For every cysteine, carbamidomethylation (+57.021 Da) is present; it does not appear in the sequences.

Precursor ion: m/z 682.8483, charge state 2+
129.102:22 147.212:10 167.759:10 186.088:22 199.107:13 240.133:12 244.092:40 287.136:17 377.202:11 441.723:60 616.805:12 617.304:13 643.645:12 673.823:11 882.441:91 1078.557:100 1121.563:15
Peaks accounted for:
  882.44 y8
  441.72 y8^2
  1078.56 y10
  186.09 b2
  287.14 b3
  617.30 y12-17^2
  199.11 TP internal
Call: NATPVPASEHVSR
Confidence: 90%
Modifications: none; Chemical formula: C57H93N19O20; Calculated mass: 1363.6844 Da; Error: -1.7 ppm; Share of listed intensity explained: 67%; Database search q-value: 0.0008; Protein match: RNA recognition motif-containing protein (TGGT1_291950, S7UPP3); Residues: 604-616; Neutral mass: 1363.682 Da

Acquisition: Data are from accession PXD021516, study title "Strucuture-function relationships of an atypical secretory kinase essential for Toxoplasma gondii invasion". The sample was taken from Toxoplasma gondii GT1. Digested with trypsin. Run on Q Exactive Plus.